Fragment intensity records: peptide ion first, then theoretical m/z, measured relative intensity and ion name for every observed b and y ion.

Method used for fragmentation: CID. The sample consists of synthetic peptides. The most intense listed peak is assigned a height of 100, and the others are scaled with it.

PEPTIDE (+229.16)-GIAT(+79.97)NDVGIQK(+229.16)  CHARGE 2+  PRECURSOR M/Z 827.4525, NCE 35
287.192 7 [b1]; 376.276 60 [y1]; 400.276 13 [b2]; 444.771 4 [y6²⁺]
471.313 14 [b3]; 501.793 21 [y7²⁺]; 504.334 24 [y2]; 592.300 12 [y8²⁺]
617.418 14 [y3]; 627.818 2 [y9²⁺]; 652.327 10 [b4]; 674.440 29 [y4]
684.360 3 [y10²⁺]; 773.508 100 [y5]; 881.397 30 [b6]; 888.535 12 [y6]
980.465 17 [b7]; 1002.578 61 [y7]; 1037.487 4 [b8]; 1150.571 13 [b9]
1183.592 3 [y8]; 1254.629 5 [y9]; 1278.629 23 [b10]; 1367.713 2 [y10]

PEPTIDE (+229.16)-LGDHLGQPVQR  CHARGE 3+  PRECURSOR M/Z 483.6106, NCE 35
175.119 4 [y1]; 250.153 4 [y4²⁺]; 303.178 4 [y2]; 326.684 100 [b4²⁺]
383.226 50 [b5²⁺]; 399.235 9 [y7²⁺]; 400.276 3 [b2]; 411.737 42 [b6²⁺]
467.764 10 [y8²⁺]; 475.766 41 [b7²⁺]; 499.299 85 [y4]; 515.303 36 [b3]
524.293 1 [b8²⁺]; 573.827 5 [b9²⁺]; 627.357 14 [y5]; 637.856 6 [b10²⁺]
652.362 63 [b4]; 684.379 95 [y6]; 765.446 1 [b5]; 797.463 14 [y7]
822.467 4 [b6]; 950.526 3 [b7]

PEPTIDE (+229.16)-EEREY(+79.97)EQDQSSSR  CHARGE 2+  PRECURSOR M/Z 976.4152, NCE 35
349.183 1 [y3]; 359.213 16 [b1]; 436.215 6 [y4]; 488.255 17 [b2]
564.274 96 [y5]; 573.239 1 [b6²⁺]; 644.357 11 [b3]; 654.741 1 [y10²⁺]
679.301 11 [y6]; 732.791 4 [y11²⁺]; 758.811 8 [b9²⁺]; 773.399 12 [b4]
797.312 7 [y12²⁺]; 802.327 2 [b10²⁺]; 807.359 14 [y7]; 889.359 20 [b12²⁺]
936.402 88 [y8]; 1145.471 8 [b6]; 1179.431 6 [y9]; 1273.530 9 [b7]
1308.474 60 [y10]; 1388.557 100 [b8]; 1464.575 10 [y11]; 1516.615 8 [b9]
1593.618 5 [y12]

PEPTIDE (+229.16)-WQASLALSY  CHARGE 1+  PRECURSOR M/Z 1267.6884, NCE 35
416.250 5 [b1]; 544.308 15 [b2]; 615.345 16 [b3]; 702.377 30 [b4]
815.461 44 [b5]; 886.498 100 [b6]; 999.582 89 [b7]; 1086.615 56 [b8]

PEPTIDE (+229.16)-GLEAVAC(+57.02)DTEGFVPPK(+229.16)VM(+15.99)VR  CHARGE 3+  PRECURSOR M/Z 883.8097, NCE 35
287.192 1 [b1]; 400.276 4 [b2]; 487.805 2 [y6²⁺]; 520.291 1 [y4]
529.318 13 [b3]; 536.331 45 [y7²⁺]; 585.865 6 [y8²⁺]; 600.355 20 [b4]
659.399 5 [y9²⁺]; 687.910 17 [y10²⁺]; 699.424 53 [b5]; 752.431 5 [y11²⁺]
770.461 62 [b6]; 802.955 32 [y12²⁺]; 860.469 6 [y13²⁺]; 930.492 20 [b7]
940.484 4 [y14²⁺]; 974.602 6 [y6]; 976.003 6 [y15²⁺]; 1025.537 3 [y16²⁺]
1045.519 42 [b8]; 1061.055 7 [y17²⁺]; 1065.569 5 [b16²⁺]; 1071.655 100 [y7]
1115.103 4 [b17²⁺]; 1125.577 2 [y18²⁺]; 1146.566 7 [b9]; 1170.723 8 [y8]
1188.621 2 [b18²⁺]; 1238.155 7 [b19²⁺]; 1275.609 13 [b10]; 1317.791 2 [y9]
1332.630 19 [b11]; 1374.813 4 [y10]; 1479.699 12 [b12]; 1578.767 22 [b13]

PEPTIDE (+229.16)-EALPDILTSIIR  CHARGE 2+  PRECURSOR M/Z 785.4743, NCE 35
359.213 22 [b1]; 401.287 1 [y3]; 430.250 45 [b2]; 488.319 2 [y4]
514.311 1 [y9²⁺]; 543.334 58 [b3]; 589.367 3 [y5]; 702.451 5 [y6]
755.414 65 [b5]; 815.535 78 [y7]; 868.498 17 [b6]; 930.562 3 [y8]
981.582 8 [b7]; 1027.615 100 [y9]; 1082.630 3 [b8]; 1140.699 17 [y10]
1169.661 3 [b9]; 1211.736 27 [y11]; 1282.746 3 [b10]; 1395.830 8 [b11]

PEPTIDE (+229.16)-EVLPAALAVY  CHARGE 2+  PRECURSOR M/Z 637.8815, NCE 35
281.150 25 [y2]; 810.492 50 [b6]; 923.576 50 [b7]; 994.613 100 [b8]

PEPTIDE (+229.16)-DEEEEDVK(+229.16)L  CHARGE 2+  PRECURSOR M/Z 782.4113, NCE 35
345.197 11 [b1]; 474.240 18 [b2]; 489.360 19 [y2]; 545.795 2 [y7²⁺]
588.428 80 [y3]; 603.282 16 [b3]; 703.455 24 [y4]; 716.864 68 [b8²⁺]
732.325 20 [b4]; 832.498 12 [y5]; 861.368 15 [b5]; 961.540 13 [y6]
976.394 100 [b6]; 1075.463 16 [b7]; 1090.583 16 [y7]; 1219.625 9 [y8]